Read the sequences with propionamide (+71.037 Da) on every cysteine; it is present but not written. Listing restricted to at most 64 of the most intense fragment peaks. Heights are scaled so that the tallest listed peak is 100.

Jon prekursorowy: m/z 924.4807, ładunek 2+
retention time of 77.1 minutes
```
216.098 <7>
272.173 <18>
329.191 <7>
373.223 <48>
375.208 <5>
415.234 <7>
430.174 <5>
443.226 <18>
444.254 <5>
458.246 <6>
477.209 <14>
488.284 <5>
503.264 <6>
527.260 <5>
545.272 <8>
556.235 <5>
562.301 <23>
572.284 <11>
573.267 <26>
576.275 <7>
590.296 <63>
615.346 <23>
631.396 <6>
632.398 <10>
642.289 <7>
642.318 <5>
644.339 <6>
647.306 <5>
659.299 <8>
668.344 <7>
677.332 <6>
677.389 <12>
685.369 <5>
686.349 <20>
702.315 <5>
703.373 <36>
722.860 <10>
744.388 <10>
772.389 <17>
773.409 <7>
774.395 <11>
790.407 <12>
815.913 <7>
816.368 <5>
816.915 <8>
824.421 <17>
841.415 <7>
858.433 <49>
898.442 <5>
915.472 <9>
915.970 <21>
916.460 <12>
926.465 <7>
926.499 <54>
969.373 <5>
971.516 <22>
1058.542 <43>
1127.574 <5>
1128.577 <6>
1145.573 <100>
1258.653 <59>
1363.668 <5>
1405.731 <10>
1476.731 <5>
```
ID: ISQNFLSSINEEITPR (prob. 0.99)
Precursor mass error: +2.4 ppm | Source protein: Breakpoint cluster region protein (BCR, P11274) | Protein positions: 680-695
Interpreted peaks: 272.173 -> y2; 373.223 -> y3; 615.346 -> y5; 744.388 -> y6; 858.433 -> y7; 971.516 -> y8; 1058.542 -> y9; 1145.573 -> y10; 1258.653 -> y11; 1405.731 -> y12; 824.421 -> y14^2; 443.226 -> b4; 590.296 -> b5; 703.373 -> b6; 790.407 -> b7; 841.415 -> y7-NH3; 1127.574 -> y10-H2O; 815.913 -> y14-NH3^2; 572.284 -> b5-H2O; 573.267 -> b5-NH3; 685.369 -> b6-H2O; 686.349 -> b6-NH3; 772.389 -> b7-H2O; 562.301 -> a5; 915.472 -> precursor-H2O^2; 915.970 -> precursor-NH3^2; 216.098 -> internal SQ; 477.209 -> internal SQNF; 503.264 -> internal QNFL; 1128.577 -> y10-H2O isotope

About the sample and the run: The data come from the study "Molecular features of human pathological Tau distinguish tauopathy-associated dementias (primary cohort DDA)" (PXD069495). This sample is of Homo sapiens origin. Sample conditions: material: cerebral cortex; clinical group: chronic traumatic encephalopathy; extract: sarkosyl-insoluble fraction. Digest: trypsin. Acquisition was done on timsTOF Pro.